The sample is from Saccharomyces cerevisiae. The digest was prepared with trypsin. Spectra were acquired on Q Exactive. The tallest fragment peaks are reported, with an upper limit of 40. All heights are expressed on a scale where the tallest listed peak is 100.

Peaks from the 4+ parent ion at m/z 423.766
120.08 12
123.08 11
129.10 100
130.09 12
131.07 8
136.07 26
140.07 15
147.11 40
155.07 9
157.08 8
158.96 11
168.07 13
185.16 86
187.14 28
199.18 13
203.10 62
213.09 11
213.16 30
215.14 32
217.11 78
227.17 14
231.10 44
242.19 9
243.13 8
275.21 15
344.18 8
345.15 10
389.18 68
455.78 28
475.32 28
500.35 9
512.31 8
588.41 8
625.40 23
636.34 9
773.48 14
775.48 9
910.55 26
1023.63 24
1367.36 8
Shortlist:
1. VLTELLLHNAISLKK: high
Modified residues: none
Calculated mass: 1691.0345 Da
Matched intensity: 44%
Species: Saccharomyces cerevisiae
Peak assignments:
120.08 12 ?
123.08 11 ?
129.10 100 y1-H2O
130.09 12 y1-NH3
131.07 8 ?
136.07 26 ?
140.07 15 ?
147.11 40 y1
155.07 9 ?
157.08 8 ?
158.96 11 ?
168.07 13 ?
185.16 86 a2
187.14 28 ?
199.18 13 ?
203.10 62 ?
213.09 11 ?
213.16 30 b2
215.14 32 ?
217.11 78 ?
227.17 14 ?
231.10 44 ?
242.19 9 ?
243.13 8 ?
275.21 15 y2
344.18 8 internal-LTE
345.15 10 ?
389.18 68 ?
455.78 28 y8++
475.32 28 y4
500.35 9 ?
512.31 8 y9++
588.41 8 y5
625.40 23 y11++
636.34 9 ?
773.48 14 y7
775.48 9 ?
910.55 26 ?
1023.63 24 y9
1367.36 8 ?